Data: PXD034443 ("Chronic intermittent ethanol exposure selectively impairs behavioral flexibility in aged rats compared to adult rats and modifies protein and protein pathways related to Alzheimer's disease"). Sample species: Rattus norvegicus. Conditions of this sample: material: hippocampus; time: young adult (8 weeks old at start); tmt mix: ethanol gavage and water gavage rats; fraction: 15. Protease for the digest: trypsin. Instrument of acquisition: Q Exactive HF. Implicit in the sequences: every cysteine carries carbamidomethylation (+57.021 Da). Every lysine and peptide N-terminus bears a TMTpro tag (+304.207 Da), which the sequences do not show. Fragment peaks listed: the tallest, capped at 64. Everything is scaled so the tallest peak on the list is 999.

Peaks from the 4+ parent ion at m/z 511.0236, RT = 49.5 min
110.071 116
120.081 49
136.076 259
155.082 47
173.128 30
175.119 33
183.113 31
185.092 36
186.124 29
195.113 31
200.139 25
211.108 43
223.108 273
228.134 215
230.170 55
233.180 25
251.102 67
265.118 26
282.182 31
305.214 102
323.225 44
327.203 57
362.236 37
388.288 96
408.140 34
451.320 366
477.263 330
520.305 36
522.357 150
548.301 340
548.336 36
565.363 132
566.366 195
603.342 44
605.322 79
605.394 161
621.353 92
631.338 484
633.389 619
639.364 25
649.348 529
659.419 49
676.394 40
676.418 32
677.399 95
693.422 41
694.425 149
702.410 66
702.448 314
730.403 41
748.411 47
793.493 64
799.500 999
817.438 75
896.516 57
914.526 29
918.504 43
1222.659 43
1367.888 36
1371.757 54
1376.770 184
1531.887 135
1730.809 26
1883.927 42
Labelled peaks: imm. Y (136.08); int(T[-18.0106]A) (155.08); int(PP) (195.11); int(SY-CO) (223.11); int(SY) (251.10); whole tag (305.21); b1 (362.24); int(YED) (408.14); y1 (451.32); b2 (477.26); a3 (520.31); y2 (522.36); b3 (548.30); y3 (605.39); a4 (621.35); b4-H2O (631.34); b4 (649.35); y4 (702.45); b5-H2O (730.40); b5 (748.41); y5 (799.50); b6-H2O (817.44); y6-H2O (896.52); y6 (914.53)
Peptide matches:
#1 GDATVSYEDPPT[-18.0106]AK, probability 90%
PTMs: dehydration on T12
Chemical formula: C78[13C]14H143N17[15N]4O30
Calculated mass: 2040.0661 Da
Error: -0.4 ppm
Bond coverage: 11 of 13
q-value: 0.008
Neutral mass: 2040.065 Da
Order not fixed by the main ion series: S6-E8